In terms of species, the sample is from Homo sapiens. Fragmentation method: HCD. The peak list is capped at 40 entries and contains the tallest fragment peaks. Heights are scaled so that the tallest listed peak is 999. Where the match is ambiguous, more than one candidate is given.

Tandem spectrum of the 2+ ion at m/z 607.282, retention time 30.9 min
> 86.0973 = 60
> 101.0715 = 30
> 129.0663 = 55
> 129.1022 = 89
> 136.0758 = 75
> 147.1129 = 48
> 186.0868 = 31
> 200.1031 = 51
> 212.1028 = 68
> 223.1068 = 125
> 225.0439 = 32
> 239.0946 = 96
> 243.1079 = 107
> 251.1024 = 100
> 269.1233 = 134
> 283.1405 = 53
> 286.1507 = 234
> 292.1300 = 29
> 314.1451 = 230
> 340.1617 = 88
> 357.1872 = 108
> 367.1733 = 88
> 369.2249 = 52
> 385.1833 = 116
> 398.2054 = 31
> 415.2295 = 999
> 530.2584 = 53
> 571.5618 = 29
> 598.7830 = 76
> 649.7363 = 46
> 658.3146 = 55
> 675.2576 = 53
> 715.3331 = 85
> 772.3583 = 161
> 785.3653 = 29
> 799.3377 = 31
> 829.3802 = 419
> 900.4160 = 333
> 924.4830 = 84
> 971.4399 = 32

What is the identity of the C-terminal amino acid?
Lysine, K.

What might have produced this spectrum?
1. GGAGAAGGGGADPGNK (prob. 0.99)

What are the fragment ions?
internal GA-CO	101.07
internal GA	129.07
y1-H2O	129.10
y1	147.11
b3	186.09
internal AGA	200.10
b4	243.11
internal PGN	269.12
a5	286.15
b5	314.15
a6	357.19
b6-H2O	367.17
b6	385.18
y4-NH3	398.21
y4	415.23
y5	530.26
y7	658.31
y8	715.33
y9	772.36
b12	799.34
y10	829.38
y11	900.42

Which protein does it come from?
Transcriptional repressor protein YY1 (YY1, P25490), residues 188 to 203.

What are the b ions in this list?
b3, b4, b5, b6 and b12.

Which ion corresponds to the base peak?
You are looking at y4 at m/z 415.2295, which corresponds to the last 4 residues (PGNK), charge 1+.

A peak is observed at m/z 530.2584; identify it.
That's y5 at m/z 530.2584, in other words the last 5 residues (DPGNK), charge 1+.